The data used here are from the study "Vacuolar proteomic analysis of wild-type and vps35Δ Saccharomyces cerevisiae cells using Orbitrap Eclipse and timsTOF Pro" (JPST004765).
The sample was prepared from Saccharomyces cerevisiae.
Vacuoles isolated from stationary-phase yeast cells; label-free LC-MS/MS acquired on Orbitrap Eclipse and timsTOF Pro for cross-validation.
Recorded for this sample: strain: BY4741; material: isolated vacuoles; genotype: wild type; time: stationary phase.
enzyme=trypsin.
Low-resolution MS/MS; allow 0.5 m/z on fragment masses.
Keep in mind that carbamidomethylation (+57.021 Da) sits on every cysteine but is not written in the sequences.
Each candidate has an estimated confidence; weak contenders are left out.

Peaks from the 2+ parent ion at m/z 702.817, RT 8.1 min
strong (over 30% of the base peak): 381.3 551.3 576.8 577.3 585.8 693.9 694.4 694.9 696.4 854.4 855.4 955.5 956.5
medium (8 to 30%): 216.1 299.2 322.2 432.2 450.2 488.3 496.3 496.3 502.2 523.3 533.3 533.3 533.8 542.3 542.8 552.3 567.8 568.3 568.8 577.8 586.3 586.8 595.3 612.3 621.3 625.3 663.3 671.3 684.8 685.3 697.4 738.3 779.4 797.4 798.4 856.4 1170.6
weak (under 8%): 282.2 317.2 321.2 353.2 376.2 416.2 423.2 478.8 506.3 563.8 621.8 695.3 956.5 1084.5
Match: YASQTGTAEDYAK
Confidence in the match: very strong, 99%
Modified residues: none; Calculated mass: 1403.6205 Da; Matched intensity: 52%; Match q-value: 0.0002; Protein: NADPH--cytochrome P450 reductase (NCP1, P16603); Protein's organism: Saccharomyces cerevisiae; Neutral mass: 1403.619 Da; Termini: one end was not made by the enzyme; Residues whose order the peaks leave open: Y11-K13
Fragment matches: 322.2 = b3; 381.3 = y3; 432.2 = b4-H2O; 450.2 = b4; 496.3 = y4; 523.3 = a5; 533.3 = b5-H2O; 542.3 = y10 2+; 551.3 = b5; 552.3 = b5 isotope; 585.8 = y11 2+; 621.3 = y12 2+; 625.3 = y5; 693.9 = precursor-H2O 2+; 696.4 = y6; 697.4 = y6 isotope; 779.4 = y7-H2O; 797.4 = y7; 854.4 = y8; 855.4 = y8 isotope; 955.5 = y9; 956.5 = y9 isotope; 1170.6 = y11